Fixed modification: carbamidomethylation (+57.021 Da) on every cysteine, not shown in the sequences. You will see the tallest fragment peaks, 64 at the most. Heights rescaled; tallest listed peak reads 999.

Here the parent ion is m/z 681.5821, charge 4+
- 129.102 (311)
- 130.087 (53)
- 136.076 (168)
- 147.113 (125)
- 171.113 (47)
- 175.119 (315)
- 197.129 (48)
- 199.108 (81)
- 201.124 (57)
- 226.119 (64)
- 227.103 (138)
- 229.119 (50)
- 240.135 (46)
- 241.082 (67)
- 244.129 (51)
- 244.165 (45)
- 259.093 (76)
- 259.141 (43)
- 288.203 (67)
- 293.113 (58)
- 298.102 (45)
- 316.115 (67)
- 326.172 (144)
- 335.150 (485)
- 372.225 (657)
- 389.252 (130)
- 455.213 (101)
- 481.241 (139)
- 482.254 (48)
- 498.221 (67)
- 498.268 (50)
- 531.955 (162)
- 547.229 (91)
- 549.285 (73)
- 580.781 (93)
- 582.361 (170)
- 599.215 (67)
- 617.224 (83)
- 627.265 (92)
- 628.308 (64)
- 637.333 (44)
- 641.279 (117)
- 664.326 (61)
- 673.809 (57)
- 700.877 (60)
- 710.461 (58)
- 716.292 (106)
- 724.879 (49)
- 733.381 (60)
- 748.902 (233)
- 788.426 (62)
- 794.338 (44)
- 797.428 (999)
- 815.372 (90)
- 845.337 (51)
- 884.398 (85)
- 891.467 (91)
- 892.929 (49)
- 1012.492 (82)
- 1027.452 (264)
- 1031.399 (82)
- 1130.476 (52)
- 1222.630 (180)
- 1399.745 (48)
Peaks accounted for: {"y_1": 147.11, "y_4": 372.23, "y_6": 582.36, "y_7": 710.46, "y_13": 1399.75, "y_14^2": 748.90, "y_15^2": 797.43, "y_15^3": 531.96, "b_5": 617.22, "b_6": 716.29, "b_7": 845.34, "b_9": 1031.40, "b_10": 1130.48, "y_1-18": 129.10, "y_1-17": 130.09, "y_2-17": 201.12, "y_15-18^2": 788.43, "b_5-18": 599.22, "int PGA": 226.12, "int EEG-18": 298.10, "int EEG": 316.12, "int PEV": 326.17, "int PEVE": 455.21, "int PPTSD": 498.22, "int PPTSDE": 627.27, "int PEVEEG": 641.28}
Peptide call: ECTPEVEEGVPPTSDEEKKPIPGAK
Assignment confidence: fairly confident, 90%
Runners-up: none
Modified residues: only the fixed ones | Mass error: -0.5 ppm | Matched intensity: 52% | Species: Homo sapiens | Residues whose order the peaks leave open: E1-E5, E8-G9, T13-K18, P20-I21, P22-A24

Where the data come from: The specimen is from Homo sapiens. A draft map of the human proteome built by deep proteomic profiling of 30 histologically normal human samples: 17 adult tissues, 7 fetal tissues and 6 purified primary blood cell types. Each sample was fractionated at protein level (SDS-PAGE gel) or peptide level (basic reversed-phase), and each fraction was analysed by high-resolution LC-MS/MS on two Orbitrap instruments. Recorded for this sample: clinical group: histologically normal; time: fetal; material: heart; extract: basic reversed-phase peptide fractionation; method: basic reversed-phase fractionation, LTQ Orbitrap Elite; fraction: 13. Enzyme: trypsin. The experiment used HCD for fragmentation.